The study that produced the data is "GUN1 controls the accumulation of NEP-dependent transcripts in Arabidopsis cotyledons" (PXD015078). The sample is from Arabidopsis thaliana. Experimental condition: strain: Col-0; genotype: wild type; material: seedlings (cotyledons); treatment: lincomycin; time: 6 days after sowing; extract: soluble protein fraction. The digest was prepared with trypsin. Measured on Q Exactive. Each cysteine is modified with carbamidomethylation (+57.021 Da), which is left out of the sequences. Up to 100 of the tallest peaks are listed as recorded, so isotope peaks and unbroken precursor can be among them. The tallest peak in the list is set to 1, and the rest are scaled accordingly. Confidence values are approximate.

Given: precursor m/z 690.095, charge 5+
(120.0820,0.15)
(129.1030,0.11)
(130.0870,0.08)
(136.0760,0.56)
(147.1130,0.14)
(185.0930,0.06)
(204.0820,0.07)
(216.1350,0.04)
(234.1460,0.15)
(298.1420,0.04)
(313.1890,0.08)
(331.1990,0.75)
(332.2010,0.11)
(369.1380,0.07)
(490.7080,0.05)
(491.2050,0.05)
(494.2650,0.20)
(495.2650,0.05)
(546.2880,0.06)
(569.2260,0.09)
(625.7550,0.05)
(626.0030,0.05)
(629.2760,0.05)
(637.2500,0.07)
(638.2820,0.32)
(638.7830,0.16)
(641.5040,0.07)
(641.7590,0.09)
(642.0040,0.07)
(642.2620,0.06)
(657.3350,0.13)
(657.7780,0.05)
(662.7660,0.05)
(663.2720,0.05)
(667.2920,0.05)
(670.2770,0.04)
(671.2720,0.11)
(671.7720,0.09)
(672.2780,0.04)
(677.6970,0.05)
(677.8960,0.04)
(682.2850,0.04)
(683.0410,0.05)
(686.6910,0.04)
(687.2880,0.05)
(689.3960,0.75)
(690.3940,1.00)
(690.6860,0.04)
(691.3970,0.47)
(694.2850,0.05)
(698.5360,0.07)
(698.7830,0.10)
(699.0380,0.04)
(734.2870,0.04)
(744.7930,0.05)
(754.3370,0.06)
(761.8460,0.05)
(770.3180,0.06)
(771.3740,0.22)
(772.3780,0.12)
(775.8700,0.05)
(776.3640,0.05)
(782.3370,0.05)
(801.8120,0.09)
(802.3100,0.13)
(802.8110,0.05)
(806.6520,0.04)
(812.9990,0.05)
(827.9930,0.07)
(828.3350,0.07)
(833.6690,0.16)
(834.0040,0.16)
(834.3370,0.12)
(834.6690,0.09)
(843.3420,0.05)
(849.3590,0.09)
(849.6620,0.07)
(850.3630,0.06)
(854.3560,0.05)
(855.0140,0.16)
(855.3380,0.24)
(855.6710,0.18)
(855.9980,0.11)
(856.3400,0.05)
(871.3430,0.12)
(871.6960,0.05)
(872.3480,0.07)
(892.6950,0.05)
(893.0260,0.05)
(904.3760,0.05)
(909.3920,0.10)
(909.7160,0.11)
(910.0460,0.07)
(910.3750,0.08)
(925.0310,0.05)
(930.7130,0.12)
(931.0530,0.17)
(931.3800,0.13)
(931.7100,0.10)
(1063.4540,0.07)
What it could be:
1) CAHHNNHHEGFM(+15.99)NFM(+15.99)HRDEEINYYPSK (0.99)
PTMs: oxidation on M12 and oxidation on M15
Monoisotopic mass: 3445.4200 Da
Explained intensity: 44%
Bonds covered: 16 of 26
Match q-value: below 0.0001
Precursor neutral mass: 3445.439 Da
Residues the ladder does not order: C1-H3, H4-N6, H8-E9, G10-F11, F14-M15, H16-R17, D18-E20
Peaks accounted for: 120.0820 [F immonium], 129.1030 [y1-H2O], 130.0870 [y1-NH3], 136.0760 [Y immonium], 147.1130 [y1], 185.0930 [PS internal], 204.0820 [a2], 216.1350 [y2-H2O], 234.1460 [y2], 313.1890 [y3-H2O], 331.1990 [y3], 332.2010 [y3 isotope], 369.1380 [b3], 494.2650 [y4], 495.2650 [y4 isotope], 569.2260 [b9++], 629.2760 [y10++], 657.3350 [y5], 662.7660 [b11-NH3++], 663.2720 [b11-NH3++ isotope], 671.2720 [b11++], 671.7720 [b11++ isotope], 672.2780 [b11++ 2nd isotope], 686.6910 [p-NH3^5], 734.2870 [b6], 744.7930 [b12++], 754.3370 [y6-NH3], 771.3740 [y6], 772.3780 [y6 isotope], 775.8700 [y12++], 801.8120 [b13++], 802.3100 [b13++ isotope], 802.8110 [b13++ 2nd isotope], 843.3420 [a7], 855.0140 [b20+++], 871.3430 [b7], 872.3480 [b7 isotope], 892.6950 [b21+++], 893.0260 [b21+++ isotope], 930.7130 [b22+++], 931.0530 [b22+++ isotope], 931.3800 [b22+++ 2nd isotope], 931.7100 [b22+++ 3rd isotope]